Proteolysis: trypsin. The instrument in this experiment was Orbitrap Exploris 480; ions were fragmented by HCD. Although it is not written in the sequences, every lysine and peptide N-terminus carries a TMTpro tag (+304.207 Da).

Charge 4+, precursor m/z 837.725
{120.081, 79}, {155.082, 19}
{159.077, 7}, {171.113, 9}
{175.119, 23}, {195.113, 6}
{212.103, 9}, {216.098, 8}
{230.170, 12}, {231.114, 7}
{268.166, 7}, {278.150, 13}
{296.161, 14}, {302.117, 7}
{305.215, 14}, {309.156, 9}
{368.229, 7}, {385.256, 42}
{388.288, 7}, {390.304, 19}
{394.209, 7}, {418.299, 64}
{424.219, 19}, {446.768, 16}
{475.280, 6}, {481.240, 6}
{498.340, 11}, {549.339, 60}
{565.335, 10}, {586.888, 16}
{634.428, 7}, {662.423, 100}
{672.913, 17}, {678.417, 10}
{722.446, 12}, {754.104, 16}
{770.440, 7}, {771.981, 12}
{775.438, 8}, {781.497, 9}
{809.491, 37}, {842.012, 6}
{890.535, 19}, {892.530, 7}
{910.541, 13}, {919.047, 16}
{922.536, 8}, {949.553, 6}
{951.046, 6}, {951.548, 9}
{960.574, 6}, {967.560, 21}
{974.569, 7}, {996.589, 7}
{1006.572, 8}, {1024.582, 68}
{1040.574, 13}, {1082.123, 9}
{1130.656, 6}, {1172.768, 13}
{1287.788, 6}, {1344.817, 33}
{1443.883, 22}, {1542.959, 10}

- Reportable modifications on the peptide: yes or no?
  Yes, the following: oxidation on M15.

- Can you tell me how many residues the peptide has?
  26 residues.

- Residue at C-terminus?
  The residue is arginine (R).

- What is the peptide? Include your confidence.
  IMLFTGGPPTQGPGM[Oxidation]VVGDELKIPIR (prob. 99%)

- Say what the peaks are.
    175.119 y1
  385.256 y3
  498.340 y4
  1172.768 y7
  586.888 y7²⁺
  1287.788 y8
  1344.817 y9
  672.913 y9²⁺
  1443.883 y10
  722.446 y10²⁺
  1542.959 y11
  771.981 y11²⁺
  922.536 y14²⁺
  951.046 y15²⁺
  775.438 y19³⁺
  418.299 b1
  549.339 b2
  662.423 b3
  809.491 b4
  910.541 b5
  967.560 b6
  1024.582 b7
  368.229 y3-NH3
  890.535 y14-CH4SO²⁺
  919.047 y15-CH4SO²⁺
  892.530 b5-H2O
  949.553 b6-H2O
  1006.572 b7-H2O
  390.304 a1
  634.428 a3
  781.497 a4
  996.589 a7
  155.082 GP internal
  159.077 TG internal
  195.113 PP internal
  212.103 GGP internal
  216.098 TGG internal
  278.150 PPT-H2O internal
  296.161 PPT internal
  302.117 PGM[Oxidation] internal
  309.156 GGPP internal
  424.219 PPTQ internal
  481.240 PPTQG internal
  120.081 immonium F
  305.215 cleaved tag
  951.548 y15²⁺+i

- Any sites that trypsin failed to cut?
  It contains 1, located after K22.

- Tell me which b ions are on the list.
  b1, b2, b3, b4, b5, b6 and b7.

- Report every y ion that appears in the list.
  y1, y3, y4, y7, y8, y9, y10, y11, y14, y15 and y19.